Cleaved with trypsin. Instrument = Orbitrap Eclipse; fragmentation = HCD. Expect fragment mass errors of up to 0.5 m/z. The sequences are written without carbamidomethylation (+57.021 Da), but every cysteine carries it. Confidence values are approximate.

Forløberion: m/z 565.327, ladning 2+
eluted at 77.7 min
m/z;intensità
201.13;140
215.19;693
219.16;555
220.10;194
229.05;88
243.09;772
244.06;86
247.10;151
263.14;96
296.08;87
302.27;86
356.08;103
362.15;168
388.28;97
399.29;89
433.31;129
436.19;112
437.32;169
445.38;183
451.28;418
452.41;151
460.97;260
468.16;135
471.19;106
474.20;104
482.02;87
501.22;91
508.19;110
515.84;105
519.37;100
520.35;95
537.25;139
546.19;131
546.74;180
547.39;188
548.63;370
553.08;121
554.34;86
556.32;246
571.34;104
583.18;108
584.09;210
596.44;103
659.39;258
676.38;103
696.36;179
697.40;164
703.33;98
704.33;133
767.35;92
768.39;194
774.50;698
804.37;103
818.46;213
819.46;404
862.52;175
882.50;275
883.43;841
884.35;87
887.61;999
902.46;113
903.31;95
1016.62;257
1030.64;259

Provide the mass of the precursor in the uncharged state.
Evaluating 2 × (m/z − 1.00728) gives 1128.639 Da.

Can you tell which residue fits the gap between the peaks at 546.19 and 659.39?
The distance between the peaks is 113.20, which fits the residue mass of leucine or isoleucine (L/I), 113.08.

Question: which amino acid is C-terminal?
Lysine, written K.

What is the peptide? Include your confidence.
{"LEIDLTGALGK": 0.99}

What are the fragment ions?
y4	388.28
y5	445.38
y6	546.19
y7	659.39
y8	774.50
y9	887.61
y10	1016.62
b2	243.09
b3	356.08
b4	471.19
a2	215.19

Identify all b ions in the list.
b2, b3 and b4.

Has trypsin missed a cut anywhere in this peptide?
None present.

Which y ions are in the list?
y4, y5, y6, y7, y8, y9 and y10.